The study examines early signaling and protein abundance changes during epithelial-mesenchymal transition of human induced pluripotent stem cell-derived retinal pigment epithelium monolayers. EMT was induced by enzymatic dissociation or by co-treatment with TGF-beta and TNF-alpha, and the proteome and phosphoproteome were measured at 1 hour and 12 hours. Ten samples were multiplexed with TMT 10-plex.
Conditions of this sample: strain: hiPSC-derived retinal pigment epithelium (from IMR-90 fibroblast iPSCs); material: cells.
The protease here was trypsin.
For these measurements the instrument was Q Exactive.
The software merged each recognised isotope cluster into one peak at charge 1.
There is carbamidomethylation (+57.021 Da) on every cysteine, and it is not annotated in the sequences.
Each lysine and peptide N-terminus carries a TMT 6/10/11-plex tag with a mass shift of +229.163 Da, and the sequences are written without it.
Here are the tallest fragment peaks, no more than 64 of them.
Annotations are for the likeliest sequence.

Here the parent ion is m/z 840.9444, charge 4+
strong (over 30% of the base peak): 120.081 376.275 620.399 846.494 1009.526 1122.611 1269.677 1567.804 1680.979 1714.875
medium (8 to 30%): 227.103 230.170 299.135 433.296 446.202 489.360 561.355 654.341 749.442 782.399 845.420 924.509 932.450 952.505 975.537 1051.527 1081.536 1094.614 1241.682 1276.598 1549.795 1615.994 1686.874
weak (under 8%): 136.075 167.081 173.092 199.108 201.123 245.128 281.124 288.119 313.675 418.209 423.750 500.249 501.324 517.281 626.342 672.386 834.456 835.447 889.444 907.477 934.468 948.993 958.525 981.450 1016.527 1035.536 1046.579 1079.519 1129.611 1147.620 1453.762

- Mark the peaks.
  376.275 (y1 +K); 489.360 (y2 +I); 620.399 (y3 +M); 749.442 (y4 +E); 846.494 (y5 +P); 423.750 (y5^2); 975.537 (y6 +E); 1046.579 (y7 +A); 1147.620 (y8 +T); 517.281 (b3 +GET); 654.341 (b4 +H); 782.399 (b5 +Q); 952.505 (b7 +GI); 1009.526 (b8 +G); 1122.611 (b9 +L); 1269.677 (b10 +F); 1453.762 (b12 +PS); 1567.804 (b13 +N); 1714.875 (b14 +F); 907.477 (b15^2 +V); 1129.611 (y8-H2O); 626.342 (b10-H2O^2); 1549.795 (b13-H2O); 948.993 (b16-H2O^2); 924.509 (a7); 1094.614 (a9); 1241.682 (a10); 1686.874 (a14); 173.092 (int TA); 199.108 (int EP-CO); 201.123 (int VT); 227.103 (int EP); 245.128 (int FP); 281.124 (int PSN-H2O); 288.119 (int TAD); 299.135 (int PSN); 446.202 (int FPSN); 120.081 (imm(F)); 230.170 (cleaved tag)

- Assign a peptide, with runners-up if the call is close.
  GETHQGIGLFPSNFVTADLTAEPEMIK [high]

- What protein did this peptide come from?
  Signal transducing adapter molecule 1 (STAM, Q92783), residues 250 to 276.

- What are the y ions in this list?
  y1, y2, y3, y4, y5, y6, y7 and y8.

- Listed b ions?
  b3, b4, b5, b7, b8, b9, b10, b12, b13, b14 and b15.

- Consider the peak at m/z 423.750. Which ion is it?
  The peak at m/z 423.750 comes from y5^2, that is, the last 5 residues (PEMIK), charge 2+.